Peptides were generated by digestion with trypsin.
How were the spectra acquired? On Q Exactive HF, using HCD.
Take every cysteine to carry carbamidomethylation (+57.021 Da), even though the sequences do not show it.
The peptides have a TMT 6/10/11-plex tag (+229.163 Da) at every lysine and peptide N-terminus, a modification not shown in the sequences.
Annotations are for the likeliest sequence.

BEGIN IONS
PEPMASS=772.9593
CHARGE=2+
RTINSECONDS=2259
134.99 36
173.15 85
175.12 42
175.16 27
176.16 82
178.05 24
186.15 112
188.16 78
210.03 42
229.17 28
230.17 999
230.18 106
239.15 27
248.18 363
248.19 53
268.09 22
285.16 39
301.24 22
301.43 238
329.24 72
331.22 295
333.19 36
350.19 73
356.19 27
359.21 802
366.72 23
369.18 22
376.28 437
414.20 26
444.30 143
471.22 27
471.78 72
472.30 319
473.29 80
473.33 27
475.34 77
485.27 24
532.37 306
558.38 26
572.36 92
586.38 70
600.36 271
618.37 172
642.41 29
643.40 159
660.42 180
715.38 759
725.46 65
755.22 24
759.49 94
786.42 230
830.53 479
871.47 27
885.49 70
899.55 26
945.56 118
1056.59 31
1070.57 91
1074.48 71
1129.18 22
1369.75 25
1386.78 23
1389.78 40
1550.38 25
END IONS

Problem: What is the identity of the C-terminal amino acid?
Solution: Lysine (K).

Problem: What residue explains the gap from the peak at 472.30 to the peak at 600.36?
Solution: Subtraction gives 128.06, which matches the residue mass of glutamine (Q) (128.06).

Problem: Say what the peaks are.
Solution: 376.28: y1 +K | 475.34: y2 +V | 532.37: y3 +G | 660.42: y4 +Q | 759.49: y5 +V | 830.53: y6 +A | 945.56: y7 +N[Deamidated] | 359.21: b1 +E | 472.30: b2 +I | 600.36: b3 +Q | 715.38: b4 +N[Deamidated] | 786.42: b5 +A | 885.49: b6 +V | 1070.57: b8 +QG | 642.41: y4-18 | 643.40: y4-17 | 1056.59: y8-17 | 331.22: a1 | 444.30: a2 | 572.36: a3 | 285.16: internal VQG | 356.19: internal AVQG | 414.20: internal QN[Deamidated]AV | 230.17: whole tag

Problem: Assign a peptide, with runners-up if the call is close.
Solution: EIQN[Deamidated]AVQGVK 0.99